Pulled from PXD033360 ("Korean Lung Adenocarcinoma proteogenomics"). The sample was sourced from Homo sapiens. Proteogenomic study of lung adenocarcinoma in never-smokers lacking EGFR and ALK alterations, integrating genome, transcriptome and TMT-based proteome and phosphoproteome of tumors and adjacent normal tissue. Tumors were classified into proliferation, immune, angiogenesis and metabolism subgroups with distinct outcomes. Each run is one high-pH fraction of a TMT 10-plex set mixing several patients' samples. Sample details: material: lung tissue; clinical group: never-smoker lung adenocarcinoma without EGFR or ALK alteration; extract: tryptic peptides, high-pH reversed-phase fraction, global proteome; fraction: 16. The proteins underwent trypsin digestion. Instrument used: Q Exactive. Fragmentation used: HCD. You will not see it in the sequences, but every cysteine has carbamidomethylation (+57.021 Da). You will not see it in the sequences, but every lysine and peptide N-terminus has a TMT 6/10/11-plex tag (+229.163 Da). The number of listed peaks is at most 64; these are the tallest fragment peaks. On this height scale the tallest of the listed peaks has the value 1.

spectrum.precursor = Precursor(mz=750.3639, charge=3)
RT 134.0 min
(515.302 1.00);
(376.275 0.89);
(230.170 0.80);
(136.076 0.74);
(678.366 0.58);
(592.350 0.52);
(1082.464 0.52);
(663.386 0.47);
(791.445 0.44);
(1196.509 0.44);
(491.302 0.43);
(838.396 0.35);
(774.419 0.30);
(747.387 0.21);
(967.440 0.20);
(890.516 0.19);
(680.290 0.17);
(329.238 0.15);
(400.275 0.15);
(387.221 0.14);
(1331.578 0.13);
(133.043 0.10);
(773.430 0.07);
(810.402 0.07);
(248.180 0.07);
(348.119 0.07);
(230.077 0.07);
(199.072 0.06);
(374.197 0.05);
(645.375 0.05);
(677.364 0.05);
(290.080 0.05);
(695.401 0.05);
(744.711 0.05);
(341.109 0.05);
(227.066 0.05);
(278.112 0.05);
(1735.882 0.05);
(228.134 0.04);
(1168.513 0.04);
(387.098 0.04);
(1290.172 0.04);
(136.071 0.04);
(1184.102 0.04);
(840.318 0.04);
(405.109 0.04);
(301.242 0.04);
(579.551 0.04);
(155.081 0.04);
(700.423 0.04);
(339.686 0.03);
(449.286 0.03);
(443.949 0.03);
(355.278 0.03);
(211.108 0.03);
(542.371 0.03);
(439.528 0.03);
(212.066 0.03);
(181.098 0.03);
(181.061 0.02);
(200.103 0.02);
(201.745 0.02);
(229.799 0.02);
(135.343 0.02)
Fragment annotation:
| m/z | ion |
|---|---|
| 376.275 | y1+ |
| 491.302 | y2+ |
| 592.350 | y3+ |
| 663.386 | y4+ |
| 791.445 | y5+ |
| 890.516 | y6+ |
| 329.238 | b1+ |
| 400.275 | b2+ |
| 515.302 | b3+ |
| 678.366 | b4+ |
| 838.396 | b5+ |
| 967.440 | b6+ |
| 1082.464 | b7+ |
| 1196.509 | b8+ |
| 645.375 | y4-H2O+ |
| 773.430 | y5-H2O+ |
| 774.419 | y5-NH3+ |
| 387.221 | y5-H2O++ |
| 301.242 | a1+ |
| 810.402 | a5+ |
| 1168.513 | a8+ |
| 200.103 | internal-QA |
| 228.134 | internal-VQ |
| 230.077 | internal-DN |
| 278.112 | internal-NY |
| 290.080 | internal-CE |
| 387.098 | internal-CED-H2O |
| 405.109 | internal-CED |
| 133.043 | imm C(cam) |
| 136.076 | imm Y |
| 230.170 | whole tag |
Candidate: VADYCEDNYVQATDK
Assignment confidence: firm
Formula: C91[13C]8H151N21[15N]2O34S; Matched intensity: 84%; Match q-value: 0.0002; Protein: ABI gene family member 3 (ABI3, Q9P2A4); Residues: 29-43; Neutral mass: 2248.070 Da